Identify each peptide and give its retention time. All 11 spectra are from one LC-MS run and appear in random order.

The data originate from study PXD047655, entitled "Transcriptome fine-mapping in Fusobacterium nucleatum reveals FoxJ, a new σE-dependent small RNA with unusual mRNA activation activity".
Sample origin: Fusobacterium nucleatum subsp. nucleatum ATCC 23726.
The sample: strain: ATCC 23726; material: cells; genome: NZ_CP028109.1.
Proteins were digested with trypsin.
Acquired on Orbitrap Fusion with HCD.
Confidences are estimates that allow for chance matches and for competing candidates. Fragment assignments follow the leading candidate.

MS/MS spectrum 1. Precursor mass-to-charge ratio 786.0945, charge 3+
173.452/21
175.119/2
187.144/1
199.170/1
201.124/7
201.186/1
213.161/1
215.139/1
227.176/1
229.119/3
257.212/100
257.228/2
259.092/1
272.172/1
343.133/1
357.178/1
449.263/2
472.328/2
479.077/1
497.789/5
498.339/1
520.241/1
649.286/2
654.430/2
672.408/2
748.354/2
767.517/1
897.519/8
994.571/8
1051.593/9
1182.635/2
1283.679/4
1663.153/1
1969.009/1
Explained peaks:
* 175.12 = y1 +R
* 472.33 = y4 +AIL
* 672.41 = y6 +AE
* 897.52 = y8 +PQ
* 449.26 = y8 2+
* 994.57 = y9 +P
* 497.79 = y9 2+
* 1051.59 = y10 +G
* 1182.64 = y11 +M
* 1283.68 = y12 +T
* 229.12 = b2 +DL
* 520.24 = b5 +YGA
* 649.29 = b6 +E
* 748.35 = b7 +V
* 201.12 = a2
* 357.18 = int(GAEV)
Best hit: DLYGAEVIVITMGPPQAEAILR, 99%
Recorded at 141.3 min

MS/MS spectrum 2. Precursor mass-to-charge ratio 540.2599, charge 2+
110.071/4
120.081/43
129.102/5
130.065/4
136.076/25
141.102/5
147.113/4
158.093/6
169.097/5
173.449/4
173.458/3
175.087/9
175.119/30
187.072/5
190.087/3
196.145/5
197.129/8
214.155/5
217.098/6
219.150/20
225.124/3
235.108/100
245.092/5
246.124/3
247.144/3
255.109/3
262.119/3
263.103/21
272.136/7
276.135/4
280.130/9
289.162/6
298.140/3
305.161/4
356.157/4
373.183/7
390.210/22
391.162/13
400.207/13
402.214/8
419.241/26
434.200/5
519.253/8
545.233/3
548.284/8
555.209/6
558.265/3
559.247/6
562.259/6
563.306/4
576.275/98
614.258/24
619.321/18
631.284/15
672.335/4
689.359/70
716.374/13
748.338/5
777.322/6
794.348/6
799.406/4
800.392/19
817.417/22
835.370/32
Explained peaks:
* 175.12 = y1 +R
* 289.16 = y2 +N
* 390.21 = y3 +T
* 519.25 = y4 +E
* 576.28 = y5 +G
* 689.36 = y6 +L
* 817.42 = y7 +Q
* 263.10 = b2 +DF
* 391.16 = b3 +Q
* 158.09 = y1-NH3
* 272.14 = y2-NH3
* 373.18 = y3-NH3
* 558.27 = y5-H2O
* 559.25 = y5-NH3
* 280.13 = y5-NH3 2+
* 672.34 = y6-NH3
* 799.41 = y7-H2O
* 800.39 = y7-NH3
* 400.21 = y7-H2O 2+
* 245.09 = b2-H2O
* 235.11 = a2
* 187.07 = int(GE)
* 276.14 = int(FQ)
* 120.08 = imm. F
Best hit: DFQLGETNR, 99%
Probable co-eluting peptide: FVSWQSGDR (2+, m/z 541.26): b2 247.14, y4 434.20, y5 562.26, y6 748.34, y7 835.37
Recorded at 57.5 min

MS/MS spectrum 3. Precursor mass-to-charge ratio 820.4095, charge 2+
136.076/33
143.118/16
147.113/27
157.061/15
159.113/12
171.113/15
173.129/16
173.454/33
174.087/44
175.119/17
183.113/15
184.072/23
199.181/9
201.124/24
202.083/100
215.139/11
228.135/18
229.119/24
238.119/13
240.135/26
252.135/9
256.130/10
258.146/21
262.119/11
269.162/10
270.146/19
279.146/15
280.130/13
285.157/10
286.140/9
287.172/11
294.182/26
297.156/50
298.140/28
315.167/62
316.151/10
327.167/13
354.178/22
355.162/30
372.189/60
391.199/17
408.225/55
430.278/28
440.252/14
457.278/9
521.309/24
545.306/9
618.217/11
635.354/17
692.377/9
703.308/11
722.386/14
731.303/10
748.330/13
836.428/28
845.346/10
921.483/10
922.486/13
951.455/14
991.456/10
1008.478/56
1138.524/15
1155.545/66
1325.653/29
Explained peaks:
* 147.11 = y1 +K
* 294.18 = y2 +F
* 408.23 = y3 +N
* 521.31 = y4 +I
* 635.35 = y5 +N
* 722.39 = y6 +S
* 836.43 = y7 +N
* 951.46 = y8 +D
* 1008.48 = y9 +G
* 1155.55 = y10 +F
* 1325.65 = y12 +GI
* 202.08 = b2 +NS
* 315.17 = b3 +I
* 372.19 = b4 +G
* 391.20 = y3-NH3
* 991.46 = y9-NH3
* 1138.52 = y10-NH3
* 184.07 = b2-H2O
* 297.16 = b3-H2O
* 298.14 = b3-NH3
* 354.18 = b4-H2O
* 355.16 = b4-NH3
* 174.09 = a2
* 287.17 = a3
* 143.12 = int(IG-CO)
* 171.11 = int(IG)
* 173.13 = int(SI-CO)
* 183.11 = int(SI-H2O)
* 201.12 = int(SI)
* 228.14 = int(NI)
* 240.14 = int(SIG-H2O)
* 258.15 = int(SIG)
* 262.12 = int(NF)
Best hit: NSIGIFGDNSNINFK, 99%
Recorded at 91.8 min

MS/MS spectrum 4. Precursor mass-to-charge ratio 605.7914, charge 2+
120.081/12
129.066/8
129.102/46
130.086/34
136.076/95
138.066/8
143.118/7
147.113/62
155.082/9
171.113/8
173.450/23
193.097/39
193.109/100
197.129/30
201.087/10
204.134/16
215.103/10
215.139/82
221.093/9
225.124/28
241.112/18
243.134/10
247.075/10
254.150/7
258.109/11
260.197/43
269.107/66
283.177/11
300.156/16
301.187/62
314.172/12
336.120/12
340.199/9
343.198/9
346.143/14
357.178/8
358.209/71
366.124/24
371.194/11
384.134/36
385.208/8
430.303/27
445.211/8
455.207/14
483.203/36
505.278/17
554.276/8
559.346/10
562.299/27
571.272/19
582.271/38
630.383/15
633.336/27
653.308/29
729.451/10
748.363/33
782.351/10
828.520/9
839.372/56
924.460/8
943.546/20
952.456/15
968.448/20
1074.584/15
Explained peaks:
* 147.11 = y1 +K
* 204.13 = y2 +G
* 301.19 = y3 +P
* 358.21 = y4 +G
* 505.28 = y5 +F
* 562.30 = y6 +G
* 633.34 = y7 +A
* 748.36 = y8 +D
* 968.45 = y10 +GY
* 243.13 = b2 +EL
* 300.16 = b3 +G
* 129.10 = y1-H2O
* 130.09 = y1-NH3
* 283.18 = y3-H2O
* 340.20 = y4-H2O
* 225.12 = b2-H2O
* 445.21 = b4-H2O
* 215.14 = a2
* 336.12 = int(GYD)
* 120.08 = imm. F
* 136.08 = imm. Y
Best hit: ELGYDAGFGPGK, 99%
Recorded at 65.0 min

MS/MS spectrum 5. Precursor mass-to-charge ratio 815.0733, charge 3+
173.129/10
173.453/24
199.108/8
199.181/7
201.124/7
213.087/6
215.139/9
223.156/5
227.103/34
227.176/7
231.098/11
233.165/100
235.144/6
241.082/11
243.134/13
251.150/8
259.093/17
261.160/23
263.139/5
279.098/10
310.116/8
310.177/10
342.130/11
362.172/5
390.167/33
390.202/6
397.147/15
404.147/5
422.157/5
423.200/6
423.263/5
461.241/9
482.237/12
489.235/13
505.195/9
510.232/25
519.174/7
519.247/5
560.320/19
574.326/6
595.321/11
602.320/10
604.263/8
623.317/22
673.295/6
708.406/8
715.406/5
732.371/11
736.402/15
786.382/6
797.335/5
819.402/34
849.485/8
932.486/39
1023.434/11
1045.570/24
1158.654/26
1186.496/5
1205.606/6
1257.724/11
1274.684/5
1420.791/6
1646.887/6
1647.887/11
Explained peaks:
* 310.18 = y2 +YK
* 423.26 = y3 +I
* 560.32 = y4 +H
* 732.37 = y6 +GD
* 819.40 = y7 +S
* 932.49 = y8 +L
* 1045.57 = y9 +I
* 1158.65 = y10 +L
* 1257.72 = y11 +V
* 1420.79 = y12 +Y
* 1646.89 = y14 +PE
* 261.16 = b2 +FI
* 390.20 = b3 +E
* 519.25 = b4 +E
* 797.34 = b6 +YD
* 1023.43 = b8 +PE
* 1186.50 = b9 +Y
* 233.17 = a2
* 173.13 = int(LS-CO)
* 199.11 = int(PE-CO)
* 199.18 = int(LI-CO)
* 201.12 = int(LS)
* 213.09 = int(DP)
* 215.14 = int(IE-CO)
* 223.16 = int(HI-CO)
* 227.10 = int(PE)
* 227.18 = int(LI)
* 231.10 = int(EE-CO)
* 235.14 = int(YV-CO)
* 241.08 = int(EE-H2O)
* 243.13 = int(IE)
* 251.15 = int(HI)
* 259.09 = int(EE)
* 263.14 = int(YV)
* 279.10 = int(YD)
* 310.12 = int(GDH)
* 342.13 = int(DPE)
* 390.17 = int(PEY)
* 397.15 = int(SGDH)
* 404.15 = int(EEY-H2O)
* 422.16 = int(EEY)
* 423.20 = int(GDHI)
* 489.24 = int(PEYV)
* 505.20 = int(EYDP)
* 602.32 = int(PEYVL)
* 715.41 = int(PEYVLI)
* 1647.89 = y14 isotope
Best hit: FIEEYDPEYVLILSGDHIYK, 99%
Recorded at 113.9 min

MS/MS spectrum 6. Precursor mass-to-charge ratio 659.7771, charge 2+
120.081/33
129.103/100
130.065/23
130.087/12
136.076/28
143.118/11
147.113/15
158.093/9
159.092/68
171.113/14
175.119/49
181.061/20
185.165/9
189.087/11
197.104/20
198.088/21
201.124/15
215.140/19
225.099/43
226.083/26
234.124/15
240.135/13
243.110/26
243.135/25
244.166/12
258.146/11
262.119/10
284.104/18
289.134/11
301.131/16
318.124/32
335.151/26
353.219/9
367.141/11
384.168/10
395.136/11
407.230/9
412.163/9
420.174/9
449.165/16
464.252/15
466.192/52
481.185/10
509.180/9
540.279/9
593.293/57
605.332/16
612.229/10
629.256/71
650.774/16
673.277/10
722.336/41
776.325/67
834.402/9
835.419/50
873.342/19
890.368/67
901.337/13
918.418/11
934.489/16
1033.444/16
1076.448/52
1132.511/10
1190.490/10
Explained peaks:
* 175.12 = y1 +R
* 335.15 = y2 +C[Carbamidomethyl]
* 466.19 = y3 +M
* 629.26 = y4 +Y
* 776.33 = y5 +F
* 890.37 = y6 +N
* 1076.45 = y7 +W
* 1190.49 = y8 +N
* 243.11 = b2 +QN
* 158.09 = y1-NH3
* 318.12 = y2-NH3
* 449.17 = y3-NH3
* 612.23 = y4-NH3
* 873.34 = y6-NH3
* 225.10 = b2-H2O
* 226.08 = b2-NH3
* 412.16 = b3-NH3
* 673.28 = b5-NH3
* 650.77 = prec-H2O 2+
* 234.12 = int(NF-CO)
* 262.12 = int(NF)
* 301.13 = int(NW)
* 120.08 = imm. F
* 136.08 = imm. Y
* 159.09 = imm. W
Best hit: QNWNFYMC[Carbamidomethyl]R, 99%
Probable co-eluting peptide: STNKPSIGGQAVIEGVMMR (3+, m/z 659.01): b2 189.09, y5 593.29, y6 722.34, y7 835.42, y8 934.49
Recorded at 82.8 min

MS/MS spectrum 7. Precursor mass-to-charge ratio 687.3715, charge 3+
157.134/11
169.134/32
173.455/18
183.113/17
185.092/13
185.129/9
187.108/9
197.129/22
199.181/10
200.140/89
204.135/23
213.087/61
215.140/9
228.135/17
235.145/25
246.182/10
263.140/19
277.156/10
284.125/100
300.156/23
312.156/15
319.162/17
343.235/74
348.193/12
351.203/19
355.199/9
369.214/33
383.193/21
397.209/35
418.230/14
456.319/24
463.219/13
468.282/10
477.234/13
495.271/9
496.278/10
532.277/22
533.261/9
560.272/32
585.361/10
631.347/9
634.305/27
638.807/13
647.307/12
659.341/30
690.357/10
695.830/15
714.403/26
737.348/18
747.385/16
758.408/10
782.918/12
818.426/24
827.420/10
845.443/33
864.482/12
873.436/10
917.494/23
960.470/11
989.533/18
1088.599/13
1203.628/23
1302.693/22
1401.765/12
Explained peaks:
* 246.18 = y2 +VK
* 343.24 = y3 +P
* 456.32 = y4 +L
* 585.36 = y5 +E
* 714.40 = y6 +E
* 989.53 = y8 +KM[Oxidation]
* 495.27 = y8 2+
* 1088.60 = y9 +V
* 1203.63 = y10 +D
* 1302.69 = y11 +V
* 1401.77 = y12 +V
* 782.92 = y13 2+ +Y
* 197.13 = b2 +VP
* 312.16 = b3 +D
* 383.19 = b4 +A
* 496.28 = b5 +I
* 659.34 = b6 +Y
* 758.41 = b7 +V
* 169.13 = a2
* 355.20 = a4
* 468.28 = a5
* 631.35 = a6
* 284.13 = int(PDA)
* 300.16 = int(DAI)
* 348.19 = int(AIY)
* 397.21 = int(PDAI)
* 463.22 = int(DAIY)
* 477.23 = int(YVVD)
* 560.27 = int(PDAIY)
Best hit: VPDAIYVVDVKM[Oxidation]EELPVK, 99%
Recorded at 102.1 min

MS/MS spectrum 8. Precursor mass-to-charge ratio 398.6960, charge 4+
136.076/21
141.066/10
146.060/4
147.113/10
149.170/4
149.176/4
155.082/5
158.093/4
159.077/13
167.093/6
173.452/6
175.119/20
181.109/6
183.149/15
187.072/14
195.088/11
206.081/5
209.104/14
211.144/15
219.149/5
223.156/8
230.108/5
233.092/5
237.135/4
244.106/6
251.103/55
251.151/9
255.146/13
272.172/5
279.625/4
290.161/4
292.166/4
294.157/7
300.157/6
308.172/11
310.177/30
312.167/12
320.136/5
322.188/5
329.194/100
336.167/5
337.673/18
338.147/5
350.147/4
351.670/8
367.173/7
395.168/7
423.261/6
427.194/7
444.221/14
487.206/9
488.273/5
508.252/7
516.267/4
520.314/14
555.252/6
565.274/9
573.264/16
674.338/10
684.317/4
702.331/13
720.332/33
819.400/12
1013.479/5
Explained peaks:
* 175.12 = y1 +R
* 272.17 = y2 +P
* 329.19 = y3 +G
* 444.22 = y4 +D
* 573.26 = y5 +E
* 720.33 = y6 +F
* 819.40 = y7 +V
* 1013.48 = y9 +GH
* 158.09 = y1-NH3
* 255.15 = y2-NH3
* 312.17 = y3-NH3
* 427.19 = y4-NH3
* 555.25 = y5-H2O
* 294.16 = int(GHV)
* 308.17 = int(HLG)
* 320.14 = int(EAH-H2O)
* 322.19 = int(AHL)
* 338.15 = int(EAH)
* 395.17 = int(GEAH)
Best hit: AGEAHLGHVFEDGPR, 99%
Recorded at 51.0 min

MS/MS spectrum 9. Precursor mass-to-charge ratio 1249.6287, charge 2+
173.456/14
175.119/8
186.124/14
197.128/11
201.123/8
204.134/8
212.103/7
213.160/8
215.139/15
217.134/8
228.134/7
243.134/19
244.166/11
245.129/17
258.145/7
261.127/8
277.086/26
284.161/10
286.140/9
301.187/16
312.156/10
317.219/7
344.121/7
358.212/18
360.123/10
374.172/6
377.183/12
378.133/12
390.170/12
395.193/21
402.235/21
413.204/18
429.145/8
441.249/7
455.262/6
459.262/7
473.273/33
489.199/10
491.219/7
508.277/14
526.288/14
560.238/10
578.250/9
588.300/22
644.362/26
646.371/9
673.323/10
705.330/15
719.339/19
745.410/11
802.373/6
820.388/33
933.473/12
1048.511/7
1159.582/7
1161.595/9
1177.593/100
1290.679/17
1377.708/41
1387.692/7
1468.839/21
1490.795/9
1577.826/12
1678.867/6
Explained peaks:
* 244.17 = y2 +PK
* 301.19 = y3 +G
* 402.24 = y4 +T
* 473.27 = y5 +A
* 588.30 = y6 +D
* 719.34 = y7 +M
* 933.47 = y9 +IT
* 1177.59 = y11 +PF
* 1290.68 = y12 +L
* 1377.71 = y13 +S
* 1490.80 = y14 +I
* 1577.83 = y15 +S
* 243.13 = b2 +EL
* 1678.87 = b15
* 284.16 = y3-NH3
* 455.26 = y5-H2O
* 1159.58 = y11-H2O
* 312.16 = b3-H2O
* 413.20 = b4-H2O
* 526.29 = b5-H2O
* 673.32 = b6-H2O
* 802.37 = b7-H2O
* 215.14 = a2
* 201.12 = int(LS)
* 217.13 = int(PF-CO)
* 245.13 = int(PF)
* 261.13 = int(LM[Oxidation])
* 277.09 = int(M[Oxidation]E)
* 358.21 = int(LPF)
* 360.12 = int(M[Oxidation]ET-H2O)
* 378.13 = int(M[Oxidation]ET)
* 390.17 = int(LM[Oxidation]E)
* 459.26 = int(PFIT)
* 491.22 = int(TLM[Oxidation]E)
* 705.33 = int(PFITMD)
Best hit: ELSTLM[Oxidation]ETSISLPFITMDATGPK, 99%
Recorded at 121.9 min

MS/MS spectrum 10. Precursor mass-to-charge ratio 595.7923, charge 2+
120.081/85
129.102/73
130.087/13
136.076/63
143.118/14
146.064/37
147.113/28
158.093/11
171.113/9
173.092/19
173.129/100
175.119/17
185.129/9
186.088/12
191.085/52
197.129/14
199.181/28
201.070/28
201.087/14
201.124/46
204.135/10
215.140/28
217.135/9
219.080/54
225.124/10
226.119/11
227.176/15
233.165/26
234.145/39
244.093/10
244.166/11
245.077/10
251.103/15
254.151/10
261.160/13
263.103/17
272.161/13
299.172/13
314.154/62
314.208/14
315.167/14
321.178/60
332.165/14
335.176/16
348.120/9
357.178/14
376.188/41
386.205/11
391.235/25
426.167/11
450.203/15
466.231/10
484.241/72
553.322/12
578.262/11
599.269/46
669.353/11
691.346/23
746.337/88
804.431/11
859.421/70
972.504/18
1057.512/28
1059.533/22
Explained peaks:
* 147.11 = y1 +K
* 234.15 = y2 +S
* 321.18 = y3 +S
* 484.24 = y4 +Y
* 599.27 = y5 +D
* 746.34 = y6 +F
* 859.42 = y7 +L
* 972.50 = y8 +I
* 1059.53 = y9 +S
* 219.08 = b2 +MS
* 332.17 = b3 +I
* 129.10 = y1-H2O
* 130.09 = y1-NH3
* 466.23 = y4-H2O
* 201.07 = b2-H2O
* 314.15 = b3-H2O
* 191.09 = a2
* 199.18 = int(IL-CO)
* 227.18 = int(IL)
* 233.17 = int(LF-CO)
* 251.10 = int(YS)
* 261.16 = int(LF)
* 263.10 = int(FD)
* 314.21 = int(SIL)
* 376.19 = int(LFD)
* 426.17 = int(FDY)
* 120.08 = imm. F
* 136.08 = imm. Y
Best hit: MSILFDYSSK, 99%
Probable co-eluting peptide: SLNAIIQDMGK (2+, m/z 595.32): b2 201.12, y2 204.14, b3 315.17, y3 335.18, b4 386.21, y4 450.20, y5 578.26, y6 691.35, y7 804.43
Recorded at 89.3 min

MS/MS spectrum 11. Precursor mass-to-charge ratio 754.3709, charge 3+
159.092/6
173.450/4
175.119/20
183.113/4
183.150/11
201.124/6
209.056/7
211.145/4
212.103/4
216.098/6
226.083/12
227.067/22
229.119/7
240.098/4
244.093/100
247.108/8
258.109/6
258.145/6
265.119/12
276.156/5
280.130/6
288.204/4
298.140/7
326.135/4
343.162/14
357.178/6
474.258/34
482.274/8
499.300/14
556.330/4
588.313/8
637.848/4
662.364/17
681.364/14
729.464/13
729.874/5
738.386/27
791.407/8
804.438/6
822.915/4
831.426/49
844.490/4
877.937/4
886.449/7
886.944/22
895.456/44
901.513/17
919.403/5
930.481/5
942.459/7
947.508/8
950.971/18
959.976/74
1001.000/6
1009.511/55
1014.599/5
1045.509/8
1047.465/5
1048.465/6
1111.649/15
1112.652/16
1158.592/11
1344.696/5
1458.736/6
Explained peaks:
* 175.12 = y1 +R
* 288.20 = y2 +L
* 499.30 = y4 +PN
* 662.36 = y5 +Y
* 791.41 = y6 +E
* 947.51 = y7 +R
* 474.26 = y7 2+
* 588.31 = y9 2+ +LD
* 637.85 = y10 2+ +V
* 681.36 = y11 2+ +S
* 738.39 = y12 2+ +N
* 831.43 = y13 2+ +W
* 895.46 = y14 2+ +Q
* 959.98 = y15 2+ +E
* 1009.51 = y16 2+ +V
* 244.09 = b2 +DQ
* 343.16 = b3 +V
* 482.27 = y4-NH3
* 930.48 = y7-NH3
* 1045.51 = y8-NH3
* 1158.59 = y9-NH3
* 1344.70 = y11-NH3
* 1458.74 = y12-NH3
* 729.87 = y12-NH3 2+
* 822.92 = y13-NH3 2+
* 886.45 = y14-H2O 2+
* 886.94 = y14-NH3 2+
* 950.97 = y15-H2O 2+
* 1001.00 = y16-NH3 2+
* 226.08 = b2-H2O
* 227.07 = b2-NH3
* 326.14 = b3-NH3
* 216.10 = a2
* 201.12 = int(VE-CO)
* 212.10 = int(PN)
* 229.12 = int(VE)
* 240.10 = int(EQ-H2O)
* 258.11 = int(EQ)
* 357.18 = int(QVE)
* 159.09 = imm. W
Best hit: DQVEQWNSVLDREYPNLR, 99%
Recorded at 94.8 min